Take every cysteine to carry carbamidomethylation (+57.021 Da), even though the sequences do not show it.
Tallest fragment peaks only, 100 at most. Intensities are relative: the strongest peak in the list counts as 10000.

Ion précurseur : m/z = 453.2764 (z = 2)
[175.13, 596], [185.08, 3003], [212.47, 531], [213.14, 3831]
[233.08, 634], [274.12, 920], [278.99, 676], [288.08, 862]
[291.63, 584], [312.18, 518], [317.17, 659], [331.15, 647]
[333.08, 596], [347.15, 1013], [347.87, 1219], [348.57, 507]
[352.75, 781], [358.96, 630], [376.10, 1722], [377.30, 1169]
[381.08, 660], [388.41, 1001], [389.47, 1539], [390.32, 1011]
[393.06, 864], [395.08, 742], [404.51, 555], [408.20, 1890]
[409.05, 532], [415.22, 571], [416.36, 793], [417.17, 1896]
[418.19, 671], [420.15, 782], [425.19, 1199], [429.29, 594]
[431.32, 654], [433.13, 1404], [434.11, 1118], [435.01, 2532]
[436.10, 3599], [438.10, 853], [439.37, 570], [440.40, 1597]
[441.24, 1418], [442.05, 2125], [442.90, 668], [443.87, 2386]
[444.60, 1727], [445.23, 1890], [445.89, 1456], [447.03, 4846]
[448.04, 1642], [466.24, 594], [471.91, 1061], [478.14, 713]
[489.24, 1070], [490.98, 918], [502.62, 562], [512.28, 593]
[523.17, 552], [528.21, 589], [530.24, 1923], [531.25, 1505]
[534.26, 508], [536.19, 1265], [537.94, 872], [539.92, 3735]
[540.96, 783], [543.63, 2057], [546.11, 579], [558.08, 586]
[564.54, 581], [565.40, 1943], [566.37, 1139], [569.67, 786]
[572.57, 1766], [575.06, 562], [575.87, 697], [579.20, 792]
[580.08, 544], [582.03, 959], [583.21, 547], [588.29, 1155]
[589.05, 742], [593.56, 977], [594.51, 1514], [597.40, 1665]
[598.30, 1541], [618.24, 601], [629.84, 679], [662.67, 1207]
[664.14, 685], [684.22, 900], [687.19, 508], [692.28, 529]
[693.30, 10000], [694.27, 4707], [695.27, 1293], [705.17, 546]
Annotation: y1 175.13; a2 185.08; b2 213.14; y2 288.08; y5^2 347.15; b3 376.10; y3 417.17; y3 13C 418.19; b4 489.24; y4-18 512.28; y4 530.24; b5 618.24; y5 693.30; y5 13C 694.27
Candidates:
  VLYLEIR - toss-up
  VIYLELR - toss-up
  LVYLLER - long shot

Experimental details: Peptides were generated by digestion with trypsin. Fragmentation was carried out by CID. Fragment tolerance: 0.5 m/z.